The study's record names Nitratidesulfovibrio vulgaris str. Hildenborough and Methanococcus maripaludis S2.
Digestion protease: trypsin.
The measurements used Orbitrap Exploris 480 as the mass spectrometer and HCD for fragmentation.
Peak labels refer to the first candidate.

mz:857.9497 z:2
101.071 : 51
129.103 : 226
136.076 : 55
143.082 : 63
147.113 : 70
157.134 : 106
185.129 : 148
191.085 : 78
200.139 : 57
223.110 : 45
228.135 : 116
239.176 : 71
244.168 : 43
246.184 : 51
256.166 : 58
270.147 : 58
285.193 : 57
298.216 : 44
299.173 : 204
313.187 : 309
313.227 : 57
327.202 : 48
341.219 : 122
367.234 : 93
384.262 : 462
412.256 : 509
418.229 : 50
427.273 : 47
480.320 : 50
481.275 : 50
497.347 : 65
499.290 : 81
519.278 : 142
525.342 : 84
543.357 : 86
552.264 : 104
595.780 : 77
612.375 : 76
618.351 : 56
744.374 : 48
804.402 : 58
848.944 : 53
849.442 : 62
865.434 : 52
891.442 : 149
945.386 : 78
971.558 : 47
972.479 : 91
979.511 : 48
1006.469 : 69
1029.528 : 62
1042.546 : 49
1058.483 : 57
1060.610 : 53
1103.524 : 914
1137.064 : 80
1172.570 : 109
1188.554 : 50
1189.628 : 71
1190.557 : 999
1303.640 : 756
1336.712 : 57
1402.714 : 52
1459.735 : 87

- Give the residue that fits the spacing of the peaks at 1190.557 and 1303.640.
  The observed gap, 113.083, agrees with the residue mass of leucine or isoleucine (L/I), 113.084.

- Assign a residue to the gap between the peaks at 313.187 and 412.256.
  The observed gap, 99.069, agrees with the residue mass of valine (V), 99.068.

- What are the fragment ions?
  147.113  y1
246.184  y2
418.229  y4
519.278  y5
618.351  y6
804.402  y8
891.442  y9
1006.469  y10
1103.524  y11
552.264  y11^2
1190.557  y12
595.780  y12^2
1303.640  y13
1402.714  y14
1459.735  y15
185.129  b2
256.166  b3
313.187  b4
412.256  b5
525.342  b6
612.375  b7
129.103  y1-H2O
157.134  a2
285.193  a4
384.262  a5
497.347  a6
848.944  parent-H2O^2
849.442  parent-NH3^2
228.135  int AGV
341.219  int LAGV

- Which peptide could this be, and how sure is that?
  * ALAGVISPDSGEVTGDVK, secure, 99%

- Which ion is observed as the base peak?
  m/z 1190.557 is y12: the last 12 residues (SPDSGEVTGDVK), charge 1+.

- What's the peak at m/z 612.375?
  It is b7 at m/z 612.375: the first 7 residues (ALAGVIS), charge 1+.

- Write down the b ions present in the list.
  b2, b3, b4, b5, b6 and b7.